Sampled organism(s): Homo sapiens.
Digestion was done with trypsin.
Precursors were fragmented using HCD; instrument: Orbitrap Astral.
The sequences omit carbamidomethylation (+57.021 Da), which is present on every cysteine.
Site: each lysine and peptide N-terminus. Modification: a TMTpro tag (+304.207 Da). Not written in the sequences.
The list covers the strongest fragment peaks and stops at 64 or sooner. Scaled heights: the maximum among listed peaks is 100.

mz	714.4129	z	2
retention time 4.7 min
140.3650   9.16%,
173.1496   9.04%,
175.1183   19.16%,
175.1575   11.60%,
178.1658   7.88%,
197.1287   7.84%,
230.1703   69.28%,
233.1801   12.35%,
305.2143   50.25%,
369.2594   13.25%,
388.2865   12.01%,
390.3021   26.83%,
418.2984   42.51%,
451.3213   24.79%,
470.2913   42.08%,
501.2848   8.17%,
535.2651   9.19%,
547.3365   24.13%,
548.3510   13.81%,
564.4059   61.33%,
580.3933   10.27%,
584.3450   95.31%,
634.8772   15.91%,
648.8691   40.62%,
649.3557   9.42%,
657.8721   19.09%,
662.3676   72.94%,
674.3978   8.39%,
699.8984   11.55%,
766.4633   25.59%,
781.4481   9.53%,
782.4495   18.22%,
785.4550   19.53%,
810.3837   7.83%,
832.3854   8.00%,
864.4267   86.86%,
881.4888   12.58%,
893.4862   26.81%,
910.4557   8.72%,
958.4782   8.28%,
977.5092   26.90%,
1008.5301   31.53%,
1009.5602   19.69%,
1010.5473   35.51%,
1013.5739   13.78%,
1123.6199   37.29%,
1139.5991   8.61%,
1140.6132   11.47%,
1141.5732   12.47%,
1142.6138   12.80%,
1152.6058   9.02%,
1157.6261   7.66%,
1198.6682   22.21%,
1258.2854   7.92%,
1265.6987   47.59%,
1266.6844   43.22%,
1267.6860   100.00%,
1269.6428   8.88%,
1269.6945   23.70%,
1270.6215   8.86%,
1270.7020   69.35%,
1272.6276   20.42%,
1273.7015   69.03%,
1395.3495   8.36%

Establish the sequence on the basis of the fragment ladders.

The precursor at m/z 714.4129 with charge 2+ has a neutral mass of 1426.811 Da.

y ions in order from the C-terminus, measured from water plus a proton (19.018):
y1 451.3213: +432.3035 = K(+304.21)
y2 564.4059: +113.0846 = L/I
y4 766.4633: +202.0574 = perhaps D + S (order unknown)
y5 881.4888: +115.0255 = D
MH+ exceeds the last y ion by 546.33, corresponding to perhaps E + L/I, after taking off the terminal +304.21 (order unknown)

Starting from a proton (1.007), the b series reads from the N-terminus:
b1 418.2984: +417.2911 = L/I with the terminal +304.21
b2 547.3365: +129.0381 = E
b3 662.3676: +115.0311 = D
b5 864.4267: +202.0591 = perhaps A + M, or D + S (order unknown)
b6 977.5092: +113.0825 = L/I
From: last b ion; to: whole peptide (MH+ - H2O); difference: 432.30 = K(+304.21)

Result: LED[202.0591 Da]LK, incomplete where a mass is shown. L = Leu or Ile.

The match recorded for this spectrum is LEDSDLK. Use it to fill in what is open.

Gap 202.0591 -> SD (202.059)
Calculated mass 1426.816 Da; observed 1426.811 Da.

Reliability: very likely
Peak annotations: 305.2143 = intact tag | 390.3021 = a1 | 418.2984 = b1 | 451.3213 = y1 | 547.3365 = b2 | 564.4059 = y2 | 662.3676 = b3 | 766.4633 = y4 | 864.4267 = b5 | 881.4888 = y5 | 977.5092 = b6